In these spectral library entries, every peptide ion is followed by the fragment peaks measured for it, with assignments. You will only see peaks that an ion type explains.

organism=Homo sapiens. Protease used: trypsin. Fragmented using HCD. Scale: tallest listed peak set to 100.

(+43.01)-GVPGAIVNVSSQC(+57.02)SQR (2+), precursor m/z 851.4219
200.1025 3 b2
226.1180 34 int PGA
297.1527 1 b3
303.1766 3 y2
325.1849 2 int VPGA
339.2017 35 int PGAI
354.1762 9 b4
390.2089 6 y3
425.2130 21 b5
438.2698 24 int PGAIV
538.2969 9 b6
550.2385 10 y4
552.3122 10 int PGAIVN
637.3644 2 b7
678.2939 5 y5
742.8725 2 y14-H2O^2
743.3587 11 y14-NH3^2
751.8701 100 y14^2
765.3289 15 y6
801.4001 4 y15^2
801.9069 5 y15^2 isotope
951.4279 18 y8
1048.4414 3 y9-NH3
1065.4707 53 y9
1147.5109 3 y10-NH3
1164.5396 51 y10
1277.6255 18 y11
1348.6626 3 y12
1405.6846 5 y13
1502.7339 8 y14
Conf.: 0.99

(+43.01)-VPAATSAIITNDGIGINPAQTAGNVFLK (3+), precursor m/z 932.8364
120.0807 13 Imm-F
129.1022 9 y1-H2O
147.1129 21 y1
240.1342 47 b2
260.1969 16 y2
283.1401 9 int NPA
284.1976 7 int IGI
285.1550 10 int GIN
287.0988 9 int NDG
297.1555 26 int PAQ
311.1723 12 b3
331.1250 15 int TND
341.1813 42 int PAAT
373.2080 8 int TSAI
388.1471 14 int TNDG
398.2386 30 int IGIN
407.2642 29 y3
428.2130 7 int PAATS
469.2407 10 int PAQTA
499.2503 46 int PAATSA
506.3343 7 y4
564.8052 7 y11-NH3^2
573.3198 18 y11^2
623.3154 16 b7-H2O
677.3985 31 y6
748.4330 27 y7
849.4822 50 y8
959.5362 10 y9-H2O
960.5203 15 y9-NH3
977.5407 35 y9
1048.5819 19 y10
1128.6125 9 y11-NH3
1145.6295 100 y11
1259.6714 44 y12
1429.7804 28 y14
Conf.: 0.99

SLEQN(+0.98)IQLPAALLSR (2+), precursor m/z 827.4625
169.0976 3 int PA
173.1285 18 a2
175.1184 10 y1
185.1273 2 int AL
201.1230 14 b2
240.0972 5 int EQ-H2O
242.1489 3 int IQ
258.1087 3 int EQ
330.1669 2 b3
355.1250 11 int EQN(+0.98)-H2O
357.1751 4 int QN(+0.98)I
373.1334 5 int EQN(+0.98)
375.2328 11 y3
440.2133 3 b4-H2O
458.2287 3 b4
488.3165 4 y4
555.2408 9 b5-H2O
573.2520 13 b5
686.3372 11 b6
727.4468 100 y7
840.5314 47 y8
927.4699 6 b8
951.5544 5 y9-NH3
968.5892 64 y9
1081.6803 24 y10
1196.6984 24 y11
1324.7571 4 y12
Conf.: 0.99